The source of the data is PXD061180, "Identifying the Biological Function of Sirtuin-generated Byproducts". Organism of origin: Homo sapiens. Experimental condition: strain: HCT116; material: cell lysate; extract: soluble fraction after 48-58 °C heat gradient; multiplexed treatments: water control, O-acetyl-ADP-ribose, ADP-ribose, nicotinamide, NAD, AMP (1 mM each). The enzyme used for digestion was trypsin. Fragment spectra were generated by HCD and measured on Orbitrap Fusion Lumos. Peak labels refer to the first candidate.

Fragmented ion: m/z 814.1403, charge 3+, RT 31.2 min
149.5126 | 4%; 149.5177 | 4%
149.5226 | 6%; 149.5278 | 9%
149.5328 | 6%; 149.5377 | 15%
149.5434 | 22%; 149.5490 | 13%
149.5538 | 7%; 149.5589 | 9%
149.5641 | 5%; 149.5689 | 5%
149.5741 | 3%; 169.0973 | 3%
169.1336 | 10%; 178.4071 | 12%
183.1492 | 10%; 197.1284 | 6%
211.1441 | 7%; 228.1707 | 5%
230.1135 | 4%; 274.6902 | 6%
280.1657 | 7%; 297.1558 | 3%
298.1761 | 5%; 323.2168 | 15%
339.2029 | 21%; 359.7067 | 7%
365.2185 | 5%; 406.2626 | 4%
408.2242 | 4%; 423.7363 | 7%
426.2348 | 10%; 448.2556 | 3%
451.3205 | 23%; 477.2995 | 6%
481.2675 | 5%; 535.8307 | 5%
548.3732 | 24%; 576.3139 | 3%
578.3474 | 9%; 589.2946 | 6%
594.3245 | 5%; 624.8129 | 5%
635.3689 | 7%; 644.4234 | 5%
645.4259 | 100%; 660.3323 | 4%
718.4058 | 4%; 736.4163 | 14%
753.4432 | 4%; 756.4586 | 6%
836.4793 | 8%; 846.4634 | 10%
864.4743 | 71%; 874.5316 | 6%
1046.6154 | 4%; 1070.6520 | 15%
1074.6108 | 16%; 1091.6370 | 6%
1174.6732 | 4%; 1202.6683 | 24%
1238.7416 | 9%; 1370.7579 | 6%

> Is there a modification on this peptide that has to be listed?
Yes, the following: a TMTpro tag on the N-terminus and a TMTpro tag on K18.

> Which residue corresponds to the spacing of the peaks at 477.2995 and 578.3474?
Measured gap 101.0479 versus residue mass 101.0477: a match to threonine (T).

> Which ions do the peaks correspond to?
mz,ion
451.3205,y1
548.3732,y2
274.6902,y2^2
645.4259,y3
323.2168,y3^2
874.5316,y5
1070.6520,y7
535.8307,y7^2
1238.7416,y9
406.2626,b1
477.2995,b2
578.3474,b3
635.3689,b4
736.4163,b5
864.4743,b6
1074.6108,b8
1202.6683,b9
1370.7579,b11
756.4586,y4-NH3
718.4058,b5-H2O
846.4634,b6-H2O
836.4793,a6
1046.6154,a8
1174.6732,a9
169.0973,int. PA
169.1336,int. PV-CO
183.1492,int. PL-CO
197.1284,int. PV
211.1441,int. PL
230.1135,int. TQ
280.1657,int. PVT-H2O
297.1558,int. QPA
298.1761,int. PVT
339.2029,int. QPL
365.2185,int. PAPV
426.2348,int. PVTQ
594.3245,int. PAPVTQ

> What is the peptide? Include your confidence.
(tmtpro)-TATGTQPLQPAPVTQPPK(tmtpro)
Certainty: high, 99%

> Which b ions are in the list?
b1, b2, b3, b4, b5, b6, b8, b9 and b11.